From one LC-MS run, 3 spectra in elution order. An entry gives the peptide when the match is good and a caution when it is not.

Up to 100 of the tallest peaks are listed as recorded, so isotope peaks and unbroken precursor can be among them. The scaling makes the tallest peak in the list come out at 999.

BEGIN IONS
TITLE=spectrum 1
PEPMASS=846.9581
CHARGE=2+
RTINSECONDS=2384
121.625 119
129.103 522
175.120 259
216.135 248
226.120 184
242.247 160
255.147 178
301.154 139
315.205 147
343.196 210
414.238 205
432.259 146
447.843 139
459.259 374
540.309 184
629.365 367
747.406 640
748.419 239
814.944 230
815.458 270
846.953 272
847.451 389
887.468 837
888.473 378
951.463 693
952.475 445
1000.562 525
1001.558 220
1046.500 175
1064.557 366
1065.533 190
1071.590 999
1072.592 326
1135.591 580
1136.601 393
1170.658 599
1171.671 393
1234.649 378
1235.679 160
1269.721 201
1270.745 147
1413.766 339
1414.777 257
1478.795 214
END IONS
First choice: SKGSVVAIGM(ox)PAGAYLR
Chance of being right: 90%
Calculated monoisotopic mass: 1691.9029 Da | Mass error: -0.7 ppm | Matched intensity: 56%
Fragment matches:
175.120 y1
216.135 b2
226.120 PAG internal
255.147 b3-H2O
343.196 GSVV internal
459.259 b5
540.309 b6-H2O
629.365 b7
747.406 y7
951.463 y9
1000.562 y10-CH4SO
1001.558 y10-CH4SO M+1
1064.557 y10
1071.590 y11-CH4SO
1072.592 y11-CH4SO M+1
1135.591 y11
1136.601 y11 M+1
1170.658 y12-CH4SO
1171.671 y12-CH4SO M+1
1234.649 y12

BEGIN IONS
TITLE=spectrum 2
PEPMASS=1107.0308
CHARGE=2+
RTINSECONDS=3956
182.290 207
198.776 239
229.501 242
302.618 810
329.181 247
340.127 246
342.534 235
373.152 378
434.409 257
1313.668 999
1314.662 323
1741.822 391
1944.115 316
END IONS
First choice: DAWVAGGAGDPNSGSAALNEVVR
Chance of being right: 60%
Alternative assignments: something else (confidence 40%)
Fragment matches:
373.152 b3
1313.668 y13
1314.662 y13 M+1
1741.822 y19

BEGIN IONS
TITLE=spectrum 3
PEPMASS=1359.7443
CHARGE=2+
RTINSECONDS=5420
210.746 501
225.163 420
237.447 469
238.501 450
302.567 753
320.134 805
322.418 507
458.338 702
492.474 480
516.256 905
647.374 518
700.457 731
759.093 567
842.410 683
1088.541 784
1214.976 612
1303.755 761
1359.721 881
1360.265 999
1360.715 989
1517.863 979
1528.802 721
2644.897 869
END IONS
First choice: (pyro)-QHAPVSGTVEVIDVIQGAAYLEVLVK
Chance of being right: 90%
Calculated monoisotopic mass: 2717.4640 Da | Mass error: +3.7 ppm | Matched intensity: 44%
Fragment matches:
320.134 b3
458.338 y4
516.256 b5
700.457 y6
842.410 b9-H2O
1088.541 b11
1303.755 y12
1517.863 y14
1528.802 b15

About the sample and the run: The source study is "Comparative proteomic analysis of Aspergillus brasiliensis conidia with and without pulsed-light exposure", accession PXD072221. The sample derives from Aspergillus brasiliensis CBS 101740. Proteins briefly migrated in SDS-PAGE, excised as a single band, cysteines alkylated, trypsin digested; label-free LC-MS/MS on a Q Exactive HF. Sample conditions: strain: CBS 101740; material: conidia; treatment: pulsed light; dose: 1.24 J/cm2. The enzyme used for digestion was trypsin. The peptides were measured on Q Exactive HF.